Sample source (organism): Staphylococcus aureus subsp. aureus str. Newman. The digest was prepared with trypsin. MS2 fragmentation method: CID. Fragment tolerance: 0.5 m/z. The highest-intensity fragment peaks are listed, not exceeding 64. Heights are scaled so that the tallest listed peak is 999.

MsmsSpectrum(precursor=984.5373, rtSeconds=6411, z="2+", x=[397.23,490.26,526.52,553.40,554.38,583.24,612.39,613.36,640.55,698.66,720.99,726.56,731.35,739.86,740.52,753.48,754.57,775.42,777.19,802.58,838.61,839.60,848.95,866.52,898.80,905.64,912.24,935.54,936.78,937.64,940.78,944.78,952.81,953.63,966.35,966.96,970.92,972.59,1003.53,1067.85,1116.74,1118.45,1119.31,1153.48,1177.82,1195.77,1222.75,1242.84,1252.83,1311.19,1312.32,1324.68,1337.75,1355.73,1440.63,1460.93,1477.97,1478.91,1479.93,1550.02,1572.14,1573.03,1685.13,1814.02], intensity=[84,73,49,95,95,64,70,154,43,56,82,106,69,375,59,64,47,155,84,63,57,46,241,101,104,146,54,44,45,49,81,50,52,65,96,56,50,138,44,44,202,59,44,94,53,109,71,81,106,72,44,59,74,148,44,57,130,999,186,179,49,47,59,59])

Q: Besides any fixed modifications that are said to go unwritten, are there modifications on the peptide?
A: Reportable modification: yes; a heavy SILAC label on K8 and a heavy SILAC label on K17.

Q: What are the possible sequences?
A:
* SALFAPEK[+8.0142]YNIISEIEK[+8.0142] (confidence 0.99)

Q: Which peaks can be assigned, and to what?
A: 1478.91 -> y12 | 739.86 -> y12^2 | 848.95 -> y14^2 | 1116.74 -> y9 | 1479.93 -> y12+i | 1550.02 -> y13 | 775.42 -> y13^2 | 613.36 -> y5 | 1355.73 -> b12 | 905.64 -> y15^2 | 726.56 -> y6 | 1252.83 -> y10 | 397.23 -> y3 | 1242.84 -> b11 | 1337.75 -> b12-H2O | 490.26 -> b5 | 953.63 -> y8 | 1685.13 -> b15 | 1814.02 -> b16 | 1460.93 -> y12-H2O | 526.52 -> y4 | 1572.14 -> b14 | 1573.03 -> b14+i | 935.54 -> y8-H2O

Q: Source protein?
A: Putative long chain fatty acid-CoA ligase VraA (NWMN_2506, A0A0H3KAL4), residues 11 to 27.

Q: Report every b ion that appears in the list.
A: b5, b11, b12, b14, b15 and b16.

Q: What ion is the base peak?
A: Peak at m/z 1478.91, assigned y12: the last 12 residues (PEKYNIISEIEK), charge 1+.